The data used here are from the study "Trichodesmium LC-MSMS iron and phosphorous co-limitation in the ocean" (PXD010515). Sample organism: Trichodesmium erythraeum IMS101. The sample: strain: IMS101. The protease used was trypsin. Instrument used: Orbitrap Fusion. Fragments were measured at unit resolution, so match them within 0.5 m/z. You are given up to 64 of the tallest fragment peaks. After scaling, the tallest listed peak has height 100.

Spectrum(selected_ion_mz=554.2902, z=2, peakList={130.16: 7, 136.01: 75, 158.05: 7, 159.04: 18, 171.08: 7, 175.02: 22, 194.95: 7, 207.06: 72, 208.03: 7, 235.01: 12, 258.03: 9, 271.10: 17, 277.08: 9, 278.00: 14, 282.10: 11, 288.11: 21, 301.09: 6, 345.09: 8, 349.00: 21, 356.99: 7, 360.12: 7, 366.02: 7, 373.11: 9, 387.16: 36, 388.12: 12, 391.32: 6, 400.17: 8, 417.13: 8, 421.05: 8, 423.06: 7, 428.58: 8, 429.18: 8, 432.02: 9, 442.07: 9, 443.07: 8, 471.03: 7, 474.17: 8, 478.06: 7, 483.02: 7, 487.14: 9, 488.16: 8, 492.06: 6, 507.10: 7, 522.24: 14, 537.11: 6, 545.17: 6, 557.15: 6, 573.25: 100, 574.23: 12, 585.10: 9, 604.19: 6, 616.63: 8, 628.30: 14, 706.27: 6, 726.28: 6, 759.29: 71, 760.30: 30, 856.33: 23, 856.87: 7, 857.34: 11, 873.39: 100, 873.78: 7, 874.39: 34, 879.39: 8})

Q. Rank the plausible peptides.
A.
* AYNWWVIR	99%

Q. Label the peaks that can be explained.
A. 136.01 [immonium Y] | 158.05 [y1-NH3] | 159.04 [immonium W] | 175.02 [y1] | 207.06 [a2] | 235.01 [b2] | 271.10 [y2-NH3] | 288.11 [y2] | 349.00 [b3] | 387.16 [y3] | 388.12 [y3 isotope] | 507.10 [a4] | 545.17 [precursor-H2O 2+] | 573.25 [y4] | 574.23 [y4 isotope] | 759.29 [y5] | 760.30 [y5 isotope] | 856.33 [y6-NH3] | 873.39 [y6]

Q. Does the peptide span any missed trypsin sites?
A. None present.

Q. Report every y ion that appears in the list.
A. y1, y2, y3, y4, y5 and y6.